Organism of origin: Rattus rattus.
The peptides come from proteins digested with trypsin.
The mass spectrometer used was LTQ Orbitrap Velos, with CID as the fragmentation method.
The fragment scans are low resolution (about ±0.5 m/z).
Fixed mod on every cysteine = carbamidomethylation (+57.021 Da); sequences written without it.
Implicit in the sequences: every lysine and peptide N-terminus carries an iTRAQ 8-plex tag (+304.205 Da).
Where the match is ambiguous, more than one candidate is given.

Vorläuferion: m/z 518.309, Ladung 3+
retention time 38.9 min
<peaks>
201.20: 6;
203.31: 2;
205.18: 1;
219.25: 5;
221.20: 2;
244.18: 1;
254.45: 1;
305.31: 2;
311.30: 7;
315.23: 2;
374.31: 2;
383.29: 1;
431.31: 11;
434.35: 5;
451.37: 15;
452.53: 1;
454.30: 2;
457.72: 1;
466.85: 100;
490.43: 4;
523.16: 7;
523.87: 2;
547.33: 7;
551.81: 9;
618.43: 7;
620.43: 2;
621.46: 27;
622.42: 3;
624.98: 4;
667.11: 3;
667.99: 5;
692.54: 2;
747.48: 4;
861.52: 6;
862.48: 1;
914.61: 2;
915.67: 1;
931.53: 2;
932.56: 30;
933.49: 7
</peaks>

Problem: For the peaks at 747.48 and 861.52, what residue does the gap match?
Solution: The two peaks differ by 114.04; this matches asparagine (N), residue mass 114.04.

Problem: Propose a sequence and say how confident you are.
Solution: EIAENALGK
Match probability: 0.99

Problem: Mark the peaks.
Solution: 466.85 b6++, 932.56 b6, 621.46 y3, 451.37 y1, 431.31 b5++, 551.81 b8++, 311.30 y3++, 618.43 b3, 547.33 b2, 933.49 b6 13C, 861.52 b5, 747.48 b4, 490.43 y2-H2O, 622.42 y3 13C, 692.54 y4, 862.48 b5 13C, 452.53 y1 13C

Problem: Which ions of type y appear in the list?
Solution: y1, y3 and y4.

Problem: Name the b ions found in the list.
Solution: b2, b3, b4, b5, b6 and b8.